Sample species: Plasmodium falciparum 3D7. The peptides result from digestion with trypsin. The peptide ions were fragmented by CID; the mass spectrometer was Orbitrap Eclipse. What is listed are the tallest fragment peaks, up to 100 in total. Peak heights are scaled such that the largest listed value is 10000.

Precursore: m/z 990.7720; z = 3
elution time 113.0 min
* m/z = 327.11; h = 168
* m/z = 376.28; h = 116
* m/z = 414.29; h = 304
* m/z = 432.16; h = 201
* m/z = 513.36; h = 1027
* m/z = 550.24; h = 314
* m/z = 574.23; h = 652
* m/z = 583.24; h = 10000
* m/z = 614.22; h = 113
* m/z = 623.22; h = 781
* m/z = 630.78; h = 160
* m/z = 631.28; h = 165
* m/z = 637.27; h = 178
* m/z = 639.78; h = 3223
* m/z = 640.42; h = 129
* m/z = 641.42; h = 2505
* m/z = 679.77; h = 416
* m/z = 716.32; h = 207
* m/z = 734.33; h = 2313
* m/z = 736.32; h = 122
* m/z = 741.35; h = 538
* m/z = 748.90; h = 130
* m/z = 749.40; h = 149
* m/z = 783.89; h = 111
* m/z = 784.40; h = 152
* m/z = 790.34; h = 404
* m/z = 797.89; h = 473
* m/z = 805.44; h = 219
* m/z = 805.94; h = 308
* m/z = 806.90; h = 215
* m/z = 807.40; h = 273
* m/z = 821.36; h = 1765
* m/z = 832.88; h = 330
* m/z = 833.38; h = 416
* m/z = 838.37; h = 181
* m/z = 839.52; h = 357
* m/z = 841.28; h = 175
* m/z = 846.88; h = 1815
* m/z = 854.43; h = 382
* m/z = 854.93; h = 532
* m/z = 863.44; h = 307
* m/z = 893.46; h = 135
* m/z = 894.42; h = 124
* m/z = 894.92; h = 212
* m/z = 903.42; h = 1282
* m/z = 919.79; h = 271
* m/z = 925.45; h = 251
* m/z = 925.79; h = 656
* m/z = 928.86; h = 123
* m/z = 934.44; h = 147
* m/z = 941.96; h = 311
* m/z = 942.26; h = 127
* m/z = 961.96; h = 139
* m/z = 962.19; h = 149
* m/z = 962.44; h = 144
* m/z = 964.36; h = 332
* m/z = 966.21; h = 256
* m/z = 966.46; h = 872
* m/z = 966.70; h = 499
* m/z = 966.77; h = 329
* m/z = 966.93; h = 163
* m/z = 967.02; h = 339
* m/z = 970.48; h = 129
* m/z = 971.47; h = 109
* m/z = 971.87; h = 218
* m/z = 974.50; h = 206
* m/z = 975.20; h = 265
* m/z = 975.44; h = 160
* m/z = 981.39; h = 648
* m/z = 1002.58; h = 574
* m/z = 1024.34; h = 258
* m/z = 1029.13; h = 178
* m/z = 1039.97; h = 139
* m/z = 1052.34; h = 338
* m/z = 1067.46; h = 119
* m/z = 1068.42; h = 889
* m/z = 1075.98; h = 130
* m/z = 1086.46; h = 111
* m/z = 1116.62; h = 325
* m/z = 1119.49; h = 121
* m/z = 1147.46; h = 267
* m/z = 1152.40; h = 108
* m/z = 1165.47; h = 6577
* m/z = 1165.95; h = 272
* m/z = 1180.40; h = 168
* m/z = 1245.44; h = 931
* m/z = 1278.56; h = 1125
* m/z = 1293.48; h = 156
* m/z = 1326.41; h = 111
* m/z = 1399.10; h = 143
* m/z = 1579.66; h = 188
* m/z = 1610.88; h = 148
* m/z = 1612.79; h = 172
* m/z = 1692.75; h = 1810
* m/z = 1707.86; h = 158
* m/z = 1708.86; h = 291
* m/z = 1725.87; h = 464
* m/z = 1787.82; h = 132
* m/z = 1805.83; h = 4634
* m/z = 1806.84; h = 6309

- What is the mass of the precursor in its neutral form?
  2969.294 Da, which is the difference m/z − 1.00728 multiplied by 3.

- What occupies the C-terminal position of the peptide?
  R (arginine).

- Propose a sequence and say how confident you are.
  {"(+229.16)-AIVQPTYNS(+79.97)S(+79.97)EILPSC(+57.02)SPSGC(+57.02)ASR": "99%"}

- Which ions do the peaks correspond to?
  b2 414.29
int(PSC(+57.02)S) 432.16
b3 513.36
y5 550.24
y11-H2O++ 574.23
y11++ 583.24
y12-H2O++ 630.78
y12-H2O++ iso1 631.28
y6 637.27
y12++ 639.78
b4 641.42
y7-H2O 716.32
y7 734.33
y8 821.36
b6 839.52
y9-NH3 964.36
y9 981.39
b7 1002.58
y10 1068.42
b8 1116.62
y11-H2O 1147.46
y11 1165.47
y12 1278.56
b11 1579.66
b12 1692.75
b13-H3PO4 1707.86
b13-H3PO4 iso1 1708.86
b13-H2O 1787.82
b13 1805.83
b13 iso1 1806.84